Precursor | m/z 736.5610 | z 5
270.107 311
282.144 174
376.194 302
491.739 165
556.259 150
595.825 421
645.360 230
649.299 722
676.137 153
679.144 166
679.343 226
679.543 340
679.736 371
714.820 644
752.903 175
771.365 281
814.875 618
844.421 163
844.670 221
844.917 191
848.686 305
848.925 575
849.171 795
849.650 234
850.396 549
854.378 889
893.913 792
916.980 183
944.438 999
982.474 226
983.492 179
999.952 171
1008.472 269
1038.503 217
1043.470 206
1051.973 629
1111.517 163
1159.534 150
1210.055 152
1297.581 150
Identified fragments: 270.107 [b3-H2O] | 282.144 [internal-PPS] | 376.194 [y4] | 491.739 [y9 2+] | 556.259 [y10 2+] | 649.299 [y11 2+] | 714.820 [y12 2+] | 771.365 [y13 2+] | 814.875 [y14 2+] | 850.396 [y15 2+] | 854.378 [y8] | 893.913 [y16 2+] | 944.438 [y17 2+] | 982.474 [y9] | 999.952 [y18-NH3 2+] | 1008.472 [y18 2+] | 1043.470 [y19-NH3 2+] | 1051.973 [y19 2+] | 1111.517 [y10] | 1297.581 [y11]
Matches:
#1 ASEPPSPPGKVTLTDVSQTSASLMWEKPEHDGGSR, probable
Mass error: +1.5 ppm | Matched intensity: 61% | Backbone bonds with an ion: 13 of 34 | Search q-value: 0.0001 | Protein match: Titin (Ttn, A2ASS6) | Position in protein: 25998-26032 | Taxon: Mus musculus | Precursor neutral mass: 3677.769 Da

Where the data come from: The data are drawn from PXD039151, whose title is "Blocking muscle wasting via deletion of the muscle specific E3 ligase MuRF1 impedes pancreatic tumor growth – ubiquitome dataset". Material from Mus musculus was analysed. Sample details: material: tibialis anterior muscle (pooled); extract: diGly (K-ε-GG) ubiquitin remnant peptide enrichment. The protease here was trypsin. MS/MS on Orbitrap Fusion Lumos, fragmentation by HCD.